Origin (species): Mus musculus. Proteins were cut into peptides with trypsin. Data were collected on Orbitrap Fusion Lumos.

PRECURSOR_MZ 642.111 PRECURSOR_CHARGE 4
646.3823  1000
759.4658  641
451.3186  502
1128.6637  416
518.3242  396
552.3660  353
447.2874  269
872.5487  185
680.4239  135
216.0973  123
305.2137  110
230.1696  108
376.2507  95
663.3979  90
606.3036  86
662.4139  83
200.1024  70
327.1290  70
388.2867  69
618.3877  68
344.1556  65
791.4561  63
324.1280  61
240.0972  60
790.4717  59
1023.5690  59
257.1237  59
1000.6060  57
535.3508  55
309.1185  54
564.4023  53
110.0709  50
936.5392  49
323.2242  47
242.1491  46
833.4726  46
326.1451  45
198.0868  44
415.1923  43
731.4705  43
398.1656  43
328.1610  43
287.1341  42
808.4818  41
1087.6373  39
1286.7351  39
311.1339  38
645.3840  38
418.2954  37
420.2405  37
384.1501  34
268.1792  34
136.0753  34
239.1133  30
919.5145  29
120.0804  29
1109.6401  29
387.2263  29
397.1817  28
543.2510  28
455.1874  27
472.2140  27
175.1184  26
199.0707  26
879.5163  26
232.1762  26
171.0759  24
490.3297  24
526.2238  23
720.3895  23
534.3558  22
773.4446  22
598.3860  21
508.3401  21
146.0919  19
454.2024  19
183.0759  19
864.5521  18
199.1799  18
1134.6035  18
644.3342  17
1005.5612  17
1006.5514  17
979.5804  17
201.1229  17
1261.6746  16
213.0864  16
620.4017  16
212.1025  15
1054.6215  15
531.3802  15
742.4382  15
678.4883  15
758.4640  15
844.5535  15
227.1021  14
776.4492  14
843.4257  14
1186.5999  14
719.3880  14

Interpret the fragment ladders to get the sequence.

The precursor m/z of 642.111 at charge 4+ translates to a neutral mass of 2564.415 Da.

y series, read from the C-terminus, beginning at water plus a proton (19.018):
y1 451.3186: +432.3008 = K(+304.21)
y2 552.3660: +101.0474 = T
y3 680.4239: +128.0579 = Q
y4 808.4818: +128.0579 = Q
y5 879.5163: +71.0345 = A
y6 936.5392: +57.0229 = G
y7 1023.5690: +87.0298 = S
Intact peptide (MH+) less the final y ion: 1541.85 = an unresolved gap

Starting from a proton (1.007), the b series reads from the N-terminus:
b1 376.2507: +375.2434 = A with the terminal +304.21
b2 447.2874: +71.0367 = A
b3 518.3242: +71.0368 = A
b4 646.3823: +128.0581 = Q
b5 759.4658: +113.0835 = L/I
b6 872.5487: +113.0829 = L/I
b7 1000.6060: +128.0573 = Q
b8 1087.6373: +87.0313 = S
b10 1286.7351: +199.0978 = tentatively A + Q, order unknown

Between the cleavages of b 1286.7351 and y 1023.5690, by the precursor mass: 256.13 = a gap consistent with Q + Q

What the steps support is (+304.21)-AAAQLLQS[gap 199.0978][gap 256.13]SGAQQTK(+304.21); they leave the rest open. Read L as L or I.

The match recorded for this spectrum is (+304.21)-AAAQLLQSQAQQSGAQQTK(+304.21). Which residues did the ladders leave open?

The gap of 199.0978 is QA, calculated 199.096.
The gap of 256.13 is QQ, calculated 256.117.
Its calculated mass is 2564.417 Da, and the precursor gives 2564.415.

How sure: 0.99
Annotated peaks: 451.3186 y1, 552.3660 y2, 680.4239 y3, 808.4818 y4, 879.5163 y5, 936.5392 y6, 1023.5690 y7, 376.2507 b1, 447.2874 b2, 518.3242 b3, 646.3823 b4, 759.4658 b5, 872.5487 b6, 1000.6060 b7, 1087.6373 b8, 1286.7351 b10, 534.3558 y2-18, 662.4139 y3-18, 663.3979 y3-17, 790.4717 y4-18, 791.4561 y4-17, 919.5145 y6-17, 1005.5612 y7-18, 1006.5514 y7-17, 1134.6035 y8-17, 1261.6746 y9-18, 742.4382 b5-17, 490.3297 a3, 618.3877 a4, 731.4705 a5, 844.5535 a6, 198.0868 QS-18 internal, 200.1024 AQ internal, 216.0973 QS internal, 242.1491 QL internal, 257.1237 QQ internal, 287.1341 SQA internal, 326.1451 QSQ-18 internal, 328.1610 QAQ internal, 344.1556 QSQ internal, 415.1923 QSQA internal, 305.2137 intact tag